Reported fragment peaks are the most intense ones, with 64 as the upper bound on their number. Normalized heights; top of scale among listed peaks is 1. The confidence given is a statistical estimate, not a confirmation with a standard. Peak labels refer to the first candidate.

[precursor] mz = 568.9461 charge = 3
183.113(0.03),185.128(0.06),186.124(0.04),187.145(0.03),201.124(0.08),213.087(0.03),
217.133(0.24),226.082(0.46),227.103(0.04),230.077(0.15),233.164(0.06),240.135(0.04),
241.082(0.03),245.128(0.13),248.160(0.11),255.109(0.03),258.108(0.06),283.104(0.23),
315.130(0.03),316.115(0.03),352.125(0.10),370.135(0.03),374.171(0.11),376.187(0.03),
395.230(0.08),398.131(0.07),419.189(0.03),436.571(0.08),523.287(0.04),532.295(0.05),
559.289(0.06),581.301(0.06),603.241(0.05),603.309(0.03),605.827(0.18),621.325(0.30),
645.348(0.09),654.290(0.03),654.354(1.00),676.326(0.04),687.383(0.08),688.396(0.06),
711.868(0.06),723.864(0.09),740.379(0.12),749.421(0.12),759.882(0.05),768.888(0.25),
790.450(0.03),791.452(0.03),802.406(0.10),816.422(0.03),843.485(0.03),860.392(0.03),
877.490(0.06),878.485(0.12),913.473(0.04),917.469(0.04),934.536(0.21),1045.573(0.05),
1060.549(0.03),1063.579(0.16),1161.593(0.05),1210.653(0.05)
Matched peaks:
186.124  internal-GK
213.087  internal-DP
217.133  internal-PF-CO
226.082  b3
227.103  internal-PE
230.077  internal-GGD
245.128  internal-PF
248.160  y2
255.109  a4
283.104  b4
370.135  a5
374.171  internal-PFE
395.230  y3
398.131  b5
523.287  y9-H2O++
532.295  y9++
559.289  internal-PFEGK
603.309  y5-H2O
605.827  y10++
621.325  y5
645.348  y11-H2O++
654.354  y11++
687.383  internal-PFEGKK
711.868  y12++
740.379  y13++
749.421  y6
759.882  y14-H2O++
768.888  y14++
934.536  y8
1045.573  y9-H2O
1063.579  y9
1210.653  y10
Interpretation: AN(-nh3)GGDPFEGKKPEFTK
P(correct): 75%
Runners-up: something else - 25%

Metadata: The sample analysed here came from Chlorobaculum tepidum TLS. Sample details: material: extracellular sulfur globules; time: 40 hours post incubation. The digestion used trypsin. Note that fragmentation was by HCD.